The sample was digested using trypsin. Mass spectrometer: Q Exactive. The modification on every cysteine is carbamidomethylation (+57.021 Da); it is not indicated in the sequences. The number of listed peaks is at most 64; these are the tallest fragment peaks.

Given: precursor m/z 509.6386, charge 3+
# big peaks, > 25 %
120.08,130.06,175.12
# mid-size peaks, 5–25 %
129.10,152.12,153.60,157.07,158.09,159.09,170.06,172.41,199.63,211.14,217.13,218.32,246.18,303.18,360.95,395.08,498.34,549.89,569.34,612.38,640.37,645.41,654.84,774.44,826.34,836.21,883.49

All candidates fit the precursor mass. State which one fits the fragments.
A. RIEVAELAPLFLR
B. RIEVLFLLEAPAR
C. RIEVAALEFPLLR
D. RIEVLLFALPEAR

Option C: RIEVAALEFPLLR.

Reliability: 99%
Annotation: 120.08 [Imm-F] | 158.09 [y1-NH3+] | 175.12 [y1+] | 211.14 [internal PL] | 498.34 [y4+] | 569.34 [b5+] | 612.38 [a6+] | 640.37 [b6+] | 645.41 [y5+] | 774.44 [y6+]